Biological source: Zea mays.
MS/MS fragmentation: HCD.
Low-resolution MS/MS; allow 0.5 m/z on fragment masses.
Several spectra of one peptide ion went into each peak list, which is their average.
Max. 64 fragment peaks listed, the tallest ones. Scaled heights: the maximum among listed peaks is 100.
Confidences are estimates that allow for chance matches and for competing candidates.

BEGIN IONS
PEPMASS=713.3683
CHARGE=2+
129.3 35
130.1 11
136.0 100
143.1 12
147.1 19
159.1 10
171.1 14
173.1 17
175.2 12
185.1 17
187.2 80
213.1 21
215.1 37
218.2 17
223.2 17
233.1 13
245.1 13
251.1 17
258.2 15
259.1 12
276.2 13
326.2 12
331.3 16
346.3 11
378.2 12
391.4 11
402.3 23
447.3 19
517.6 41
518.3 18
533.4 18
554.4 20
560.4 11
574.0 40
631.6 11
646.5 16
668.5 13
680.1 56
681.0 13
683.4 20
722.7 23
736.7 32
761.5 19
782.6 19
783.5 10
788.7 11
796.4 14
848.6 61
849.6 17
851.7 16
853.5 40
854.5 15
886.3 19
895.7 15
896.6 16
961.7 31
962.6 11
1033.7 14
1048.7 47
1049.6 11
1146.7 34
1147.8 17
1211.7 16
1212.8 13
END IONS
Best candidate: DVYSLSDIMALAK, probability 99%
Monoisotopic mass: 1424.7221 Da
Fragment ions: 129.3 = y1-H2O, 136.0 = Y immonium, 147.1 = y1, 187.2 = a2, 215.1 = b2, 218.2 = y2, 331.3 = y3, 378.2 = b3, 402.3 = y4, 447.3 = b4-H2O, 533.4 = y5, 560.4 = b5-H2O, 646.5 = y6, 761.5 = y7, 848.6 = y8, 849.6 = y8 isotope, 961.7 = y9, 962.6 = y9 isotope, 1048.7 = y10, 1049.6 = y10 isotope, 1211.7 = y11, 1212.8 = y11 isotope